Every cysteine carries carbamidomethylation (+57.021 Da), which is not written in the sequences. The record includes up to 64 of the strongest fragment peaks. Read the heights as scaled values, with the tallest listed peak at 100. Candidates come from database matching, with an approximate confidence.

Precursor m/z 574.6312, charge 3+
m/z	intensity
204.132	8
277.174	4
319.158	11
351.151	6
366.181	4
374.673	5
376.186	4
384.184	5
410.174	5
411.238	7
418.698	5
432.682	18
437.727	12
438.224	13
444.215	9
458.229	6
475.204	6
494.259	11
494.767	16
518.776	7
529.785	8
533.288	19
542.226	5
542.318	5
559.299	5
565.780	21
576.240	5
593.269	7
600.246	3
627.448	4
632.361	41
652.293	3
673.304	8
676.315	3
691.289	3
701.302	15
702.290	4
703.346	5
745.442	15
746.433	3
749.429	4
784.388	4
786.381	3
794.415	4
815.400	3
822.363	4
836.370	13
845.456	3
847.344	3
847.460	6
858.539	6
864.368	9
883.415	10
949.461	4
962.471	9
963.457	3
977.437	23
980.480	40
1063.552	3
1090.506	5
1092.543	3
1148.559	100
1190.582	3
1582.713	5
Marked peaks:
204.132,y2+ +GK
319.158,y3+ +D
533.288,y5+ +LT
632.361,y6+ +V
745.442,y7+ +I
858.539,y8+ +L
444.215,b4+
701.302,b6+ +PC
351.151,b6++
864.368,b7+ +Y
432.682,b7++
977.437,b8+ +L
1090.506,b9+ +I
847.344,b7-NH3+
673.304,a6+
Peptide: TDRAPCYLIVLTDGK [0.99]
Calculated mass: 1720.8818 Da
Bonds covered: 8 of 14

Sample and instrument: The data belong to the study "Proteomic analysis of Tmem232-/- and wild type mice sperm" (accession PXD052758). Source organism: Mus musculus. Experimental condition: material: sperm from caudal epididymis; time: 8 weeks old; multiplexed genotypes: Tmem232 knockout and wild type. The enzyme used for digestion was trypsin. Acquired on timsTOF Pro. Charge deconvolution was applied to those fragments whose charge was readable.